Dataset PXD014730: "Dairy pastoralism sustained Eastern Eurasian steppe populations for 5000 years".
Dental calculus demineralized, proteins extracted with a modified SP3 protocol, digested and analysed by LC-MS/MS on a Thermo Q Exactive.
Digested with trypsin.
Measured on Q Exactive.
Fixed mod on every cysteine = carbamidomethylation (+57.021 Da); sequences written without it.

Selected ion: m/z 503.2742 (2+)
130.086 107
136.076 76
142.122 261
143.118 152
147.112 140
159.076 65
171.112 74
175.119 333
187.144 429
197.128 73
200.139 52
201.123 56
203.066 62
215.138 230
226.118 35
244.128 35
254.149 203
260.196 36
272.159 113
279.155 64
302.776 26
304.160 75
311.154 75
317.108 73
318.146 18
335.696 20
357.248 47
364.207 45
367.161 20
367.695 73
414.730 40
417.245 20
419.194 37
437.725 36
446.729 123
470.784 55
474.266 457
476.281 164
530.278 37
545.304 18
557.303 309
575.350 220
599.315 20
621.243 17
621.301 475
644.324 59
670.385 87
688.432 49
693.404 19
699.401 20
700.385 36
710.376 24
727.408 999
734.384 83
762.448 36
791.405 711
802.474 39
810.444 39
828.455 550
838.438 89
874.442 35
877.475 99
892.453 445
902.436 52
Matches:
- ITGLM[Oxidation]GIER	99%
Modified residues: oxidation on M5; Elemental formula: C42H76N12O14S; Theoretical neutral mass: 1004.5325 Da; Explained intensity: 75%; Bonds covered: 8 of 8; Residues the ladder does not order: none
Peak identities:
- y7-CH4SO, 727.408
- y7, 791.405
- y8-CH4SO, 828.455
- y5, 621.301
- y4, 474.266
- y8, 892.453
- a2, 187.144
- y1, 175.119
- y5-CH4SO, 557.303
- b2, 215.138
- b3-H2O, 254.149
- internal GL-CO, 143.118
- y8++, 446.729
- b3, 272.159
- y6-CH4SO, 670.385
- y6, 734.384
- y5++, 311.154
- y2, 304.160
- internal GL, 171.112
- y6++, 367.695
- b2-H2O, 197.128
- internal TG, 159.076
- y5-CH4SO++, 279.155
- y8-CH4SO++, 414.730
- internal TGLM[Oxidation], 419.194
- y8-H2O++, 437.725
- y8-H2O, 874.442
- y6-CH4SO++, 335.696
- y3, 417.245
- internal GLM[Oxidation], 318.146